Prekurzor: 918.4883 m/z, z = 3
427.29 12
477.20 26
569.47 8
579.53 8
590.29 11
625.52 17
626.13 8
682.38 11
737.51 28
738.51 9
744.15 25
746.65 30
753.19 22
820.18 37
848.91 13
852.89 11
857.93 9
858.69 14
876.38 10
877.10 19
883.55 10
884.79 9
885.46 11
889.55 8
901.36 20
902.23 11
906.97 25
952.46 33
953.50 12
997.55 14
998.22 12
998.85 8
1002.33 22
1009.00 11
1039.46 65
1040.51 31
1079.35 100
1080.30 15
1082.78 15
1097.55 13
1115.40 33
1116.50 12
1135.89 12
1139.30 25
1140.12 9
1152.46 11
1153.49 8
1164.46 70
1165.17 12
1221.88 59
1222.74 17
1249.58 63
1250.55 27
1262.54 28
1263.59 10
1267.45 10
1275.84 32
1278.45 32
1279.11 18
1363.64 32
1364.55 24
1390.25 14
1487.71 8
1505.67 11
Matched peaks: y5 477.20 | y6 590.29 | y9 952.46 | y10 1039.46 | y11 1152.46 | y12 1249.58 | y12++ 625.52 | y13 1363.64 | y13++ 682.38 | y14++ 746.65 | y15++ 820.18 | y16++ 876.38 | y18++ 997.55 | y19++ 1079.35 | y20++ 1135.89 | y21++ 1164.46 | y22++ 1221.88 | y23++ 1278.45 | b4 427.29 | b8 889.55 | b9 1002.33 | b11 1262.54 | b13++ 753.19 | b15++ 857.93 | b16++ 901.36 | b18++ 1009.00 | b19++ 1082.78 | b20++ 1139.30 | b23++ 1275.84 | b10-H2O 1097.55 | b15-H2O++ 848.91 | y14-H2O++ or y7 737.51 | y9 13C 953.50 | y10 13C 1040.51 | y11 13C 1153.49 | y12 13C 1250.55 | b11 13C 1263.59 | y13 13C 1364.55
Proposed sequence: TPLDGIYEIIFKNPISSQFISADGK (near certain)
Calculated monoisotopic mass: 2752.4323 Da
Precursor error: +3.9 ppm
Share of listed intensity explained: 74%
Measured neutral mass: 2752.443 Da
Residues whose order the peaks leave open: T1-P2, S17-Q18, S21-D23, G24-K25

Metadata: The study covers Bathymodiolus thermophilus and Bathymodiolus azoricus. Recorded for this sample: material: gill tissue. The protease here was trypsin. Fragment tolerance: 0.5 m/z.